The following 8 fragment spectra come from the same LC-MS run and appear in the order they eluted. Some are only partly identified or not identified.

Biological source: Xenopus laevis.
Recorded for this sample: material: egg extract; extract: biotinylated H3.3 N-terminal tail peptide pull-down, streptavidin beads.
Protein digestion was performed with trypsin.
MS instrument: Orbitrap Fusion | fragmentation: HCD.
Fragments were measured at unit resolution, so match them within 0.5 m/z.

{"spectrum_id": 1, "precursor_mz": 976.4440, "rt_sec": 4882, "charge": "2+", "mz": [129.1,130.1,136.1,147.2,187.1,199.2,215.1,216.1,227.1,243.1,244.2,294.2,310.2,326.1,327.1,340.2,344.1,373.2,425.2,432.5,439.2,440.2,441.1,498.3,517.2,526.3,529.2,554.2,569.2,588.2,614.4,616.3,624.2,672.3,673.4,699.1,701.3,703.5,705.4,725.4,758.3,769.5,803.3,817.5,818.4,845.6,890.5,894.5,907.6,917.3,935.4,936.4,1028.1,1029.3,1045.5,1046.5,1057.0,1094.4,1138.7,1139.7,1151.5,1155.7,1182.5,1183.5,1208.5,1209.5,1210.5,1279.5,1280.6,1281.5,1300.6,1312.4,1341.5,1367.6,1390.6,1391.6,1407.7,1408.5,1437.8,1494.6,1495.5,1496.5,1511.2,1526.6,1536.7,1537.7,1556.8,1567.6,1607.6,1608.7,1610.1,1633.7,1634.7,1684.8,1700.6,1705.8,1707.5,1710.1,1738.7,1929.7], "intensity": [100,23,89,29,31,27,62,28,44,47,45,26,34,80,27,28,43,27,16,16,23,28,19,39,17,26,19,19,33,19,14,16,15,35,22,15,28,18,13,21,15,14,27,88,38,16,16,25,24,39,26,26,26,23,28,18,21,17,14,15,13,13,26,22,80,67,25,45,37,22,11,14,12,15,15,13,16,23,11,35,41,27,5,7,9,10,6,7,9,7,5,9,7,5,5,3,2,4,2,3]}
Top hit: EITLSQAYQNMCAGMYK isolated at M+1 (prob. 99%)
Neutral mass: 1950.873 Da (M+1 peak)
Interpreted peaks:
m/z 129.1: y1-H2O
m/z 136.1: Imm-Y
m/z 147.2: y1
m/z 215.1: a2
m/z 243.1: b2
m/z 310.2: y2
m/z 326.1: b3-H2O
m/z 344.1: b3
m/z 439.2: b4-H2O
m/z 498.3: y4
m/z 526.3: b5-H2O
m/z 569.2: y5
m/z 672.3: b6 or y6
m/z 725.4: b7-H2O
m/z 803.3: y7
m/z 917.3: y8
m/z 1045.5: y9
m/z 1046.5: y9 isotope
m/z 1208.5: y10
m/z 1209.5: y10 isotope
m/z 1279.5: y11
m/z 1280.6: y11 isotope
m/z 1390.6: y12-NH3
m/z 1391.6: y12-NH3 isotope
m/z 1407.7: y12
m/z 1494.6: y13
m/z 1607.6: y14
m/z 1608.7: y14 isotope

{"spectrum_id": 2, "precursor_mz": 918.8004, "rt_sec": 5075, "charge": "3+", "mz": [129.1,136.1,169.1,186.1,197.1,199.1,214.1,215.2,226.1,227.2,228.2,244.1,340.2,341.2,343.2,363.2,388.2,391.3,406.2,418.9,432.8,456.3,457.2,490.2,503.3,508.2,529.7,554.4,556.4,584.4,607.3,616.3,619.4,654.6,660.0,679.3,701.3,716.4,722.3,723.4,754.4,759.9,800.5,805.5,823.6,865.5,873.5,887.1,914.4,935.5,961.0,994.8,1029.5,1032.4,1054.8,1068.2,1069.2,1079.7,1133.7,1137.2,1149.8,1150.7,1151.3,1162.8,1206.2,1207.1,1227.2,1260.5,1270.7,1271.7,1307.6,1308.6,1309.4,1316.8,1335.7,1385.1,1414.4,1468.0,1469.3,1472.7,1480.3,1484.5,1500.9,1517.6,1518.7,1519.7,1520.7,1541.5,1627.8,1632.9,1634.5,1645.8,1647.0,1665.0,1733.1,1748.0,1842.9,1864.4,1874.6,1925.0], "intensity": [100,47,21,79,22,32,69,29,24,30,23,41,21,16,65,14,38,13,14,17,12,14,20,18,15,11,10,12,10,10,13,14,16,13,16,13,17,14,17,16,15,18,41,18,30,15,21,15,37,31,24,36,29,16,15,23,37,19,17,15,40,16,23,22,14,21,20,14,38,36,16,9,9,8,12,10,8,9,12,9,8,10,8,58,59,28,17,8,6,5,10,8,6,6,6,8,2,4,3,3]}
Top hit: NVELYFSGVVKPIYDDNPSLDGGVR isolated at M+1 (prob. 99%)
Neutral mass: 2753.379 Da (M+1 peak)
Interpreted peaks:
m/z 136.1: Imm-Y
m/z 186.1: a2
m/z 197.1: b2-NH3
m/z 214.1: b2
m/z 343.2: b3
m/z 388.2: y4
m/z 456.3: b4
m/z 503.3: y5
m/z 616.3: y6
m/z 619.4: b5
m/z 654.6: y12 2+
m/z 800.5: y8
m/z 805.5: b14 2+
m/z 823.6: y15 2+
m/z 914.4: y9
m/z 994.8: y19 2+
m/z 1029.5: y10
m/z 1068.2: y20 2+
m/z 1149.8: y21 2+
m/z 1206.2: y22 2+
m/z 1270.7: y23 2+
m/z 1307.6: y12
m/z 1308.6: y12 isotope
m/z 1517.6: y14
m/z 1518.7: y14 isotope
m/z 1627.8: y15-H2O
m/z 1645.8: y15
m/z 1647.0: y15 isotope

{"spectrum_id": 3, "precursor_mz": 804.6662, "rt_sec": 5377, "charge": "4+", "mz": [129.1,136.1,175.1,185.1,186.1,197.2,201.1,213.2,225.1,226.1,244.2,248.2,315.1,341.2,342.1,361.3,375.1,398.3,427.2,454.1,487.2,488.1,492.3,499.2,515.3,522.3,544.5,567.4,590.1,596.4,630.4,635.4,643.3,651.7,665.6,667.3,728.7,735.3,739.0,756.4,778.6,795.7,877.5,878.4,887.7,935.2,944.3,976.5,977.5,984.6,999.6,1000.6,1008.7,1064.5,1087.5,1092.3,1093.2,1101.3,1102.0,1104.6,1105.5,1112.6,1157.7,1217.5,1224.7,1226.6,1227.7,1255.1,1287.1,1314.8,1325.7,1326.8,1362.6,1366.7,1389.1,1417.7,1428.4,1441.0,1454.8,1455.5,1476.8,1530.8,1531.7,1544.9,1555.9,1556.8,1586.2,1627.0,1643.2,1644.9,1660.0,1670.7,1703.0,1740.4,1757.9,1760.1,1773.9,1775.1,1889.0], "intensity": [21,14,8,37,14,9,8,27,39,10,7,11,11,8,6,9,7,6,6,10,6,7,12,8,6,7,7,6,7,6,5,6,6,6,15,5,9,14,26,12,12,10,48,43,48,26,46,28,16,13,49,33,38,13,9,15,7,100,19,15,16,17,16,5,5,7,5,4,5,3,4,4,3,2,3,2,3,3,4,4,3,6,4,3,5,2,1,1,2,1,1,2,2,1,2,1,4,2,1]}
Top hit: SHPSILKIPNELFYDNELQVAANEMITK isolated at M+1 (prob. 45%) or SHPSILKIPNELFYDNELQ[Deamidated]VAANEMITK (prob. 20%) or SHPSILKIPNELFYDN[Deamidated]ELQVAANEMITK (prob. 15%)
Neutral mass: 3214.636 Da (M+1 peak)
Interpreted peaks under the best match:
m/z 129.1: y1-H2O
m/z 136.1: Imm-Y
m/z 197.2: a2
m/z 225.1: b2
m/z 248.2: y2
m/z 361.3: y3
m/z 492.3: y4
m/z 522.3: b5
m/z 544.5: b10 2+
m/z 635.4: b6
m/z 665.6: b12 2+
m/z 735.3: y6
m/z 739.0: b13 2+
m/z 877.5: y8
m/z 935.2: b16 2+
m/z 976.5: y9
m/z 977.5: y9 isotope
m/z 999.6: b17 2+
m/z 1064.5: y18 2+
m/z 1087.5: y10-NH3 or b10
m/z 1104.6: y10
m/z 1112.6: y19-H2O 2+
m/z 1226.6: y21 2+
m/z 1476.8: b13

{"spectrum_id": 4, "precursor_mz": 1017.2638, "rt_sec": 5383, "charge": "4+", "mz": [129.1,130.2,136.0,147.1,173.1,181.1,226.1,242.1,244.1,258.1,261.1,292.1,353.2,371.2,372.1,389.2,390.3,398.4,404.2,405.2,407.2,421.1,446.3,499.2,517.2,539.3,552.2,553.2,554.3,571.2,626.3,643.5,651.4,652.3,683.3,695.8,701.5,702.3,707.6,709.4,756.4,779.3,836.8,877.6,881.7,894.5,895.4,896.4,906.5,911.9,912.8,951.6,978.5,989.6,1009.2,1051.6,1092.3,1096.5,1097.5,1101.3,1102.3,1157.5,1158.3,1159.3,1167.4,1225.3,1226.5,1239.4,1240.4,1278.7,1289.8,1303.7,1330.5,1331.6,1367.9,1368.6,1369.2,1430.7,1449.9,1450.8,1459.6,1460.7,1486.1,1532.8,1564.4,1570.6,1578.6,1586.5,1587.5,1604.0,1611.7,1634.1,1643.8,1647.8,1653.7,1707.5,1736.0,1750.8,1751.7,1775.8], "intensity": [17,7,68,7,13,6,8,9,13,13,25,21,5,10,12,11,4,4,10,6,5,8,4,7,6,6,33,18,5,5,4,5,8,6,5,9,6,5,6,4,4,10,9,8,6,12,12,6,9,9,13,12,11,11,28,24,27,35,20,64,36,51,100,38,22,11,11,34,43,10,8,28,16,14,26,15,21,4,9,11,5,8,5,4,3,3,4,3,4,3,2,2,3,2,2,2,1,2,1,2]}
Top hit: IQQEIAGHTPLLSERLDLSVLYQEYASDDQVYQNK isolated at M+2 (prob. 95%)
Neutral mass: 4065.026 Da (M+2 peak)
Interpreted peaks:
m/z 136.0: Imm-Y
m/z 147.1: y1
m/z 242.1: b2
m/z 244.1: y2-NH3
m/z 261.1: y2
m/z 353.2: b3-NH3
m/z 371.2: y3-H2O
m/z 372.1: y3-NH3
m/z 389.2: y3
m/z 499.2: b4
m/z 552.2: y4
m/z 651.4: b12 2+ or y5
m/z 683.3: b6
m/z 779.3: y6
m/z 894.5: y7
m/z 951.6: b17 2+
m/z 978.5: b9
m/z 1051.6: b19 2+
m/z 1096.5: y9
m/z 1097.5: y9 isotope
m/z 1101.3: b20 2+
m/z 1157.5: b21 2+
m/z 1167.4: y10
m/z 1239.4: b22 2+
m/z 1303.7: b23 2+
m/z 1330.5: y11
m/z 1331.6: y11 isotope
m/z 1367.9: b24 2+
m/z 1459.6: y12
m/z 1570.6: y13-NH3
m/z 1707.5: b30 2+

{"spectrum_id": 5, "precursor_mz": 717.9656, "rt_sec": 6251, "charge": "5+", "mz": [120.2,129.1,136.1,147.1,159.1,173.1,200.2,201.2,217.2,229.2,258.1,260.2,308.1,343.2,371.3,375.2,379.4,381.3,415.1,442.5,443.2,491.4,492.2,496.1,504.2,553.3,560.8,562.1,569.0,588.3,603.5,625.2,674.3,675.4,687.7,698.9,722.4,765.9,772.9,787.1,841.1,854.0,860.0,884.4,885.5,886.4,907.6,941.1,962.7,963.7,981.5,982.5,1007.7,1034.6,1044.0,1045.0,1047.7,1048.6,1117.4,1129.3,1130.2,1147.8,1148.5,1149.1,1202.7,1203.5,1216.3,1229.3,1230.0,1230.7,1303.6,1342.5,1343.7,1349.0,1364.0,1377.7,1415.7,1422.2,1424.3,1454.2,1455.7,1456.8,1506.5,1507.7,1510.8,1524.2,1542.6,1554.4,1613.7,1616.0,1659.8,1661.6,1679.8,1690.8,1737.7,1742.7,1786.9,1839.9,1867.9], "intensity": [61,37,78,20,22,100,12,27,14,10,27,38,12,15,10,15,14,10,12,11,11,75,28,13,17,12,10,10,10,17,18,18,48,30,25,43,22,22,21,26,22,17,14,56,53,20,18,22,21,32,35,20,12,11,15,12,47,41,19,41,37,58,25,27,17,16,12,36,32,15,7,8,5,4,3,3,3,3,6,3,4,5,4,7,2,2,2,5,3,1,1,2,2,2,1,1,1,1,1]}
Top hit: SLGLSDEHIVKFSEAEHWLDYFPPLAVEDLK isolated at M+1 (prob. 99%)
From protein: Leucine--tRNA ligase, cytoplasmic (lars1.L, Q6AX83); Taxon: Xenopus laevis; Neutral mass: 3584.792 Da (M+1 peak)
Interpreted peaks:
m/z 120.2: Imm-F
m/z 129.1: y1-H2O
m/z 136.1: Imm-Y
m/z 147.1: y1
m/z 159.1: Imm-W
m/z 173.1: a2
m/z 201.2: b2
m/z 258.1: b3
m/z 260.2: y2
m/z 343.2: a4
m/z 371.3: b4
m/z 375.2: y3
m/z 491.4: y9 2+
m/z 504.2: y4
m/z 603.5: y5
m/z 674.3: y6
m/z 884.4: y8
m/z 981.5: y9
m/z 982.5: y9 isotope
m/z 1147.8: b20 2+
m/z 1229.3: b21 2+
m/z 1542.6: b14
m/z 1613.7: b15

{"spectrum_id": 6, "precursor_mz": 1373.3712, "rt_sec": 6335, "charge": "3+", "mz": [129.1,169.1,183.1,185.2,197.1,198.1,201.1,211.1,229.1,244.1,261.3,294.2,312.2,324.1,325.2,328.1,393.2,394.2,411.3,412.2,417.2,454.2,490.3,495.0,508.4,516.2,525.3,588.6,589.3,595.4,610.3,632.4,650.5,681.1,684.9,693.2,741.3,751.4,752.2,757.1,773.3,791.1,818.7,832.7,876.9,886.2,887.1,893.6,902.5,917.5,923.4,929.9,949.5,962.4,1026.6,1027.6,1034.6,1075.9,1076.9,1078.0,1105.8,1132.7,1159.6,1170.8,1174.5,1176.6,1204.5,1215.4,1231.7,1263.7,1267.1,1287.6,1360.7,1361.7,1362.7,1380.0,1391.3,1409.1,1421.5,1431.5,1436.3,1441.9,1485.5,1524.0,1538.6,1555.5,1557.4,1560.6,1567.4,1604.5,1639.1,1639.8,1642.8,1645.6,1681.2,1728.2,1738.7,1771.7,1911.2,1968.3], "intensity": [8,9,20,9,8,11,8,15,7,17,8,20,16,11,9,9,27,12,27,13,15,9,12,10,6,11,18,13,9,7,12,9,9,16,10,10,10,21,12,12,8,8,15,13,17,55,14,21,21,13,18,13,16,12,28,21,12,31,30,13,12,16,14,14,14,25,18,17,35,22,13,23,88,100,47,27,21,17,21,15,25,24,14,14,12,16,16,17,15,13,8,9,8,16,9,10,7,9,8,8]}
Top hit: GFDPPESAFTTVEKESEEAVPVPITVPSPSVAAPEIPAPK isolated at M+1 (prob. 90%)
From protein: Coatomer subunit beta' (copb2.S, Q7ZTR0); Taxon: Xenopus laevis; Neutral mass: 4117.092 Da (M+1 peak)
Interpreted peaks:
m/z 129.1: y1-H2O
m/z 244.1: y2
m/z 412.2: y4
m/z 417.2: b4
m/z 508.4: y5-NH3
m/z 525.3: y5
m/z 632.4: y13 2+
m/z 681.1: y14 2+
m/z 751.4: y7
m/z 773.3: a8
m/z 886.2: y18 2+
m/z 893.6: y9
m/z 1026.6: b19 2+
m/z 1075.9: b20 2+
m/z 1159.6: y12-NH3
m/z 1174.5: b22 2+
m/z 1176.6: y12
m/z 1263.7: y13
m/z 1360.7: y14
m/z 1361.7: y27-H2O 2+ or y27-NH3 2+

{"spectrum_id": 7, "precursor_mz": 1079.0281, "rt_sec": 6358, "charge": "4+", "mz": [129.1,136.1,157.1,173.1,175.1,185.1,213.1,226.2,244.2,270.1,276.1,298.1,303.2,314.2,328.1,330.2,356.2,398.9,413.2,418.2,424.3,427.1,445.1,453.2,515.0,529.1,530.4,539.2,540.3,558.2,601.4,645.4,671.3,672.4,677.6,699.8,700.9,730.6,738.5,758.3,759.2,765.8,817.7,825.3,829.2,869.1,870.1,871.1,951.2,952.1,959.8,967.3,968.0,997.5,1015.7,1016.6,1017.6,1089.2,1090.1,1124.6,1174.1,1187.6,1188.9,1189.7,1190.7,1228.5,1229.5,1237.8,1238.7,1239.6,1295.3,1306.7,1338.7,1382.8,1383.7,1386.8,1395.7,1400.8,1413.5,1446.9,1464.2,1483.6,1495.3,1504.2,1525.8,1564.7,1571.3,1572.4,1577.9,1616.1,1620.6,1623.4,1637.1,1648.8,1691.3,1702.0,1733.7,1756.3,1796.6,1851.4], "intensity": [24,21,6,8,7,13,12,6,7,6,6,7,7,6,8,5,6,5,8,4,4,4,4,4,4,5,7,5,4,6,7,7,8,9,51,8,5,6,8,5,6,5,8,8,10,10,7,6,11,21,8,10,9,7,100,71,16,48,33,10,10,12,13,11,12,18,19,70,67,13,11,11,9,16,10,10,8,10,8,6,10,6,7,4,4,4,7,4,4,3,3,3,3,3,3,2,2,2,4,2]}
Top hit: VLEDTLSEITGDLYSSDPSLFPPVSMTTDVSGRPASEDRK isolated at M+1 (prob. 98%)
Neutral mass: 4312.083 Da (M+1 peak)
Interpreted peaks:
m/z 129.1: y1-H2O
m/z 136.1: Imm-Y
m/z 185.1: a2
m/z 213.1: b2
m/z 303.2: y2
m/z 314.2: a3
m/z 418.2: y3
m/z 558.2: b5
m/z 601.4: y11 2+
m/z 671.3: b6
m/z 758.3: b7
m/z 869.1: y16 2+
m/z 967.3: y18 2+
m/z 997.5: y9-H2O
m/z 1015.7: y9 or y19 2+
m/z 1089.2: y20 2+
m/z 1188.9: y22 2+
m/z 1190.7: b22 2+
m/z 1237.8: y23 2+
m/z 1295.3: y24 2+
m/z 1338.7: y25 2+
m/z 1386.8: b13
m/z 1400.8: y13-NH3
m/z 1464.2: y27 2+
m/z 1577.9: y29 2+

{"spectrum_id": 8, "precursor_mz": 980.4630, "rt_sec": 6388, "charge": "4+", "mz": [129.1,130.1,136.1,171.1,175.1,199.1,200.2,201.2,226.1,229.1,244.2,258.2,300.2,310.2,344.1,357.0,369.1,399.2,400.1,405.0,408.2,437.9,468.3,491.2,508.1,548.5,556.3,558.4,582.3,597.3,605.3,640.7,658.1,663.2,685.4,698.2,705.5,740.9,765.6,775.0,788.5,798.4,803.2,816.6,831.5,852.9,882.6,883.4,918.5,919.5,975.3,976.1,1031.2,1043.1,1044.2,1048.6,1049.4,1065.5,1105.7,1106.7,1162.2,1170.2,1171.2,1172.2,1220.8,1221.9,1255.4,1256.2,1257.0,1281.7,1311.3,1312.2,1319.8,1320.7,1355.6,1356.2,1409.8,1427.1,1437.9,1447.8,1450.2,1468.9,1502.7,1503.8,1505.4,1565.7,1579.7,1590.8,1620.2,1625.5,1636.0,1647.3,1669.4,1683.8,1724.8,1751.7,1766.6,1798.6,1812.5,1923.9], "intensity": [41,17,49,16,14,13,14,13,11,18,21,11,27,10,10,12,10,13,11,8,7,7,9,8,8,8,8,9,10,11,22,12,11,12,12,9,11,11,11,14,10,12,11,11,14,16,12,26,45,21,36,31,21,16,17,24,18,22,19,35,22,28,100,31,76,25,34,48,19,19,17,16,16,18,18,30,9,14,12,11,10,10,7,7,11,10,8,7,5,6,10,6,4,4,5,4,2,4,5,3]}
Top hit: LGEVSTESENYAQAVEDFLACLDIQKEHLEEHDR isolated at M+1 (prob. 80%) or LGEVSTESENYAQ[Deamidated]AVEDFLACLDIQKEHLEEHDR (prob. 10%) or LGEVSTESEN[Deamidated]YAQAVEDFLACLDIQKEHLEEHDR (prob. 5%)
The 1 Da shift has two readings: isotope or deamidation.
Neutral mass: 3917.823 Da (M+1 peak)
Interpreted peaks under the best match:
m/z 136.1: Imm-Y
m/z 171.1: b2
m/z 175.1: y1
m/z 300.2: b3
m/z 399.2: b4
m/z 468.3: b5-H2O or y7 2+
m/z 556.3: y4
m/z 685.4: y5
m/z 775.0: y12 2+ or y19-H2O 3+
m/z 798.4: y6
m/z 803.2: b8
m/z 831.5: y13 2+ or y21-H2O 3+
m/z 918.5: y15 2+
m/z 975.3: y16 2+
m/z 1048.6: y17 2+
m/z 1255.4: y21 2+
m/z 1319.8: y22 2+
m/z 1320.7: y10
m/z 1355.6: y23 2+